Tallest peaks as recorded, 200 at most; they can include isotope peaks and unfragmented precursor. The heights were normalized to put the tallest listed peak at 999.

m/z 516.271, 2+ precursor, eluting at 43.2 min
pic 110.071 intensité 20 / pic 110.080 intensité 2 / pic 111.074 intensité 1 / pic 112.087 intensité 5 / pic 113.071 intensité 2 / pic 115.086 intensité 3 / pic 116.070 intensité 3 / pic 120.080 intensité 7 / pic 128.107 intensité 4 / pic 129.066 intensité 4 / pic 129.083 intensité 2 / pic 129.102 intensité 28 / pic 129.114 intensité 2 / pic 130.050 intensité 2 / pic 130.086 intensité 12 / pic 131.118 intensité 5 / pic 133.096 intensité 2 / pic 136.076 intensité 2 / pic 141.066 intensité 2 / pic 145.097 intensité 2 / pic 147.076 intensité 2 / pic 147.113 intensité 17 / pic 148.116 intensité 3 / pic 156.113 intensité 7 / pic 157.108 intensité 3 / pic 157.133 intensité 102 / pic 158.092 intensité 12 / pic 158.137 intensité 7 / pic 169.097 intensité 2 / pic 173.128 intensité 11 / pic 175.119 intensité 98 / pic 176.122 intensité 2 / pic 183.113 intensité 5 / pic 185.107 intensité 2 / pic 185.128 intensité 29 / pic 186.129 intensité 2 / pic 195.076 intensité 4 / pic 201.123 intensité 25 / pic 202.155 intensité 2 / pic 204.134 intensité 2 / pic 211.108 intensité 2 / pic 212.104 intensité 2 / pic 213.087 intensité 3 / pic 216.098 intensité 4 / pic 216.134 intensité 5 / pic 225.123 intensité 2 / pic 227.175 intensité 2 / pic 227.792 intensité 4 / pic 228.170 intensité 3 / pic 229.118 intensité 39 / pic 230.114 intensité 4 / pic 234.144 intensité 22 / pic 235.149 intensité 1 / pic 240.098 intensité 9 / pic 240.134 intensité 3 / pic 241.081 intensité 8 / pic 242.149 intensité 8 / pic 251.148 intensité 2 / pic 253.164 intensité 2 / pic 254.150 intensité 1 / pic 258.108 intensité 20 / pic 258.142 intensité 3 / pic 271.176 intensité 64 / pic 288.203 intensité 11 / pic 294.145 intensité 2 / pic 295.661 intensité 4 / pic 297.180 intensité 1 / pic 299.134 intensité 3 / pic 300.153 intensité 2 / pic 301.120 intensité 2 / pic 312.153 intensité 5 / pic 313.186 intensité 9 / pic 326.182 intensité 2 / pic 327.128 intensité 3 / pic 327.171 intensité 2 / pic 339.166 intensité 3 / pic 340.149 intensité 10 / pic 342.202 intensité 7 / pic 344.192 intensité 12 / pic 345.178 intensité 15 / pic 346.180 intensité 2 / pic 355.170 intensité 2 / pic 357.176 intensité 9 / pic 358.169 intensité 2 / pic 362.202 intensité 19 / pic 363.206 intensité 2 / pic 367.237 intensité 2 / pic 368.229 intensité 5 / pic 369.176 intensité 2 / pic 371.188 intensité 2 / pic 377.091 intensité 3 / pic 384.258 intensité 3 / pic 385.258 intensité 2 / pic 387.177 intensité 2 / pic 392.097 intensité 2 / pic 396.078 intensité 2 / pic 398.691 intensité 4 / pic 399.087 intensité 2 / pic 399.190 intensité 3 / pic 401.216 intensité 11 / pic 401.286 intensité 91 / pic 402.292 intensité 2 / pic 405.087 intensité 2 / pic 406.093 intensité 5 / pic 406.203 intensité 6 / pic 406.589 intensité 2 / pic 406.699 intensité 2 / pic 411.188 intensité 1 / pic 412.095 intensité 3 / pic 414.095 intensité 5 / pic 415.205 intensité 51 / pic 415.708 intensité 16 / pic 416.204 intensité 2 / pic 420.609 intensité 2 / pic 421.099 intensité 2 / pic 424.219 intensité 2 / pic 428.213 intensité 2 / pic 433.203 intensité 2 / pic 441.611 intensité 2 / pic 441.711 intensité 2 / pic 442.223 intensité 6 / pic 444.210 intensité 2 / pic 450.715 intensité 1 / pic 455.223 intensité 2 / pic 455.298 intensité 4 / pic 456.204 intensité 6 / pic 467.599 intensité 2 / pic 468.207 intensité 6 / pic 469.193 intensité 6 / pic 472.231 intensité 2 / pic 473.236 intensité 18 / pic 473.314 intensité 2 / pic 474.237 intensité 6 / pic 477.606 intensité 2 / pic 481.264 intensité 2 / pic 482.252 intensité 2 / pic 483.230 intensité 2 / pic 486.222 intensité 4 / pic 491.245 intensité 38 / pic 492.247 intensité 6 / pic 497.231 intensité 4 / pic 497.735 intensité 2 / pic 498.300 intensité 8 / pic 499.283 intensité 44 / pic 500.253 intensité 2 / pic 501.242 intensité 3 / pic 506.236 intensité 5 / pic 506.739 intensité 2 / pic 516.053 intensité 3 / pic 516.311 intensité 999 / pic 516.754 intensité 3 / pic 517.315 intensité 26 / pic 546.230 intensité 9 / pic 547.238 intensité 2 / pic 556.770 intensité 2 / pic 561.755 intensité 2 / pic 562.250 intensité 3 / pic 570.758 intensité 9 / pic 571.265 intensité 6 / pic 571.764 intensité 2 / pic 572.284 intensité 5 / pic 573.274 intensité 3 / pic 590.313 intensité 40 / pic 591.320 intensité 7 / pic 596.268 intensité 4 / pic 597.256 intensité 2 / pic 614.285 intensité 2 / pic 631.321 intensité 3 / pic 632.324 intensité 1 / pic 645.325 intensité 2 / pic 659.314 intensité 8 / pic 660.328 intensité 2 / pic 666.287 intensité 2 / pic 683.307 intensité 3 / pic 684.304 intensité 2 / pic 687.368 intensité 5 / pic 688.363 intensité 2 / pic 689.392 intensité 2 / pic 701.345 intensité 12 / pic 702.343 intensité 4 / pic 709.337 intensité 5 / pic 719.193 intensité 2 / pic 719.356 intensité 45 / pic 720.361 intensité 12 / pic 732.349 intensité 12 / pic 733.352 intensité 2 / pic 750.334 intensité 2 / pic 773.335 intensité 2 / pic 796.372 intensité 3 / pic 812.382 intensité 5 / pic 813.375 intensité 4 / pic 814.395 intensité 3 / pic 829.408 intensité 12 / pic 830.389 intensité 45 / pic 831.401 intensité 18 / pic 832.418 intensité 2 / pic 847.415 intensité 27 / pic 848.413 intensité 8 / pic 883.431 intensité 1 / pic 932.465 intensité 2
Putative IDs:
- ALQEVEQSK, secure, 99%
Calculated mass: 1030.5295 Da | Intensity explained: 29% | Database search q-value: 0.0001 | Source protein: E3 ubiquitin-protein ligase TRIM47 (Trim47, Q8C0E3) | Residues: 226-234
Peaks accounted for:
147.113  y1
234.144  y2
362.202  y3
491.245  y4
590.313  y5
295.661  y5^2
719.356  y6
847.415  y7
185.128  b2
313.186  b3
129.102  y1-H2O
130.086  y1-NH3
216.134  y2-H2O
344.192  y3-H2O
345.178  y3-NH3
473.236  y4-H2O
701.345  y6-H2O
829.408  y7-H2O
830.389  y7-NH3
415.205  y7-H2O^2
157.133  a2
201.123  internal EV-CO
211.108  internal EV-H2O
216.098  internal QS
229.118  internal EV
230.114  internal QE-CO
240.098  internal QE-H2O
242.149  internal LQ
258.108  internal QE
339.166  internal QEV-H2O
357.176  internal QEV
444.210  internal VEQS
486.222  internal QEVE
148.116  y1 M+1
158.137  a2 M+1
235.149  y2 M+1
346.180  y3-NH3 M+1
363.206  y3 M+1
415.708  y7-H2O^2 M+1
474.237  y4-H2O M+1
492.247  y4 M+1
591.320  y5 M+1
702.343  y6-H2O M+1
720.361  y6 M+1
848.413  y7 M+1

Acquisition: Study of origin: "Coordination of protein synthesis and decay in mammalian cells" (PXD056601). Species sampled: Mus musculus. Proteolytic enzyme: trypsin. The spectra come from Orbitrap Exploris 480, and fragmentation was by HCD.